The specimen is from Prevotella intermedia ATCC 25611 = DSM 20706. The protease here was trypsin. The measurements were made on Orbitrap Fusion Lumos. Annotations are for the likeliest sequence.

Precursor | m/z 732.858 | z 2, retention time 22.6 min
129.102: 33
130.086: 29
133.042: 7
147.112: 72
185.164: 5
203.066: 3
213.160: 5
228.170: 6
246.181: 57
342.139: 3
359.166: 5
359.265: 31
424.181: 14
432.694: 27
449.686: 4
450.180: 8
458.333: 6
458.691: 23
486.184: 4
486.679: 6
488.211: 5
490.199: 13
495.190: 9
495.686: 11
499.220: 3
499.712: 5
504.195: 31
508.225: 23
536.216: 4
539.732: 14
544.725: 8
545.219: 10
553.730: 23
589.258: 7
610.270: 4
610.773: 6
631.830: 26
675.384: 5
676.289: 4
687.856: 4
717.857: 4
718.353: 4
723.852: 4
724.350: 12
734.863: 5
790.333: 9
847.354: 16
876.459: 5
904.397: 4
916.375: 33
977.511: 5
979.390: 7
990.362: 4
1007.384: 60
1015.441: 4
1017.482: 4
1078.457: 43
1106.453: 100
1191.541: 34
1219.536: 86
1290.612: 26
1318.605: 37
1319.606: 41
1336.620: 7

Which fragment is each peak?
y_1 +K = 147.112, y_2 +V = 246.181, y_3 +L = 359.265, y_4 +V = 458.333, y_6 +GC(+57.02) = 675.384, y_8 +SN = 876.459, y_9 +T = 977.511, y_11++ +RE = 631.830, b_2 +SD = 203.066, b_3 +R = 359.166, b_4 +E = 488.211, b_5 +T = 589.258, b_6 +S = 676.289, b_7 +N = 790.333, b_8 +G = 847.354, b_8++ = 424.181, b_9 +C(+57.02) = 1007.384, b_9++ = 504.195, b_10 +V = 1106.453, b_10++ = 553.730, b_11 +L = 1219.536, b_11++ = 610.270, b_12 +V = 1318.605, y_1-H2O = 129.102, y_1-NH3 = 130.086, y_2-H2O = 228.170, b_3-NH3 = 342.139, b_9-NH3 = 990.362, b_9-H2O++ = 495.190, b_9-NH3++ = 495.686, b_10-H2O++ = 544.725, b_10-NH3++ = 545.219, a_9 = 979.390, a_10 = 1078.457, a_11 = 1191.541, a_12 = 1290.612, precursor-H2O++ = 723.852, precursor-NH3++ = 724.350, internal VL-CO = 185.164, internal VL = 213.160, imm. C(cam) = 133.042, b_12 isotope = 1319.606

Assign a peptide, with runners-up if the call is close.
SDRETSNGC(+57.02)VLVK
Confidence in the match: 0.99
Competing matches: none

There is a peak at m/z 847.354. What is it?
At m/z 847.354: b_8, corresponding to the first 8 residues (SDRETSNG), charge 1+.

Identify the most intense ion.
At m/z 1106.453 the ion is b_10, which denotes the first 10 residues (SDRETSNGCV), charge 1+.

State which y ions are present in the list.
y1, y2, y3, y4, y6, y8, y9 and y11.

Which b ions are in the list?
b2, b3, b4, b5, b6, b7, b8, b9, b10, b11 and b12.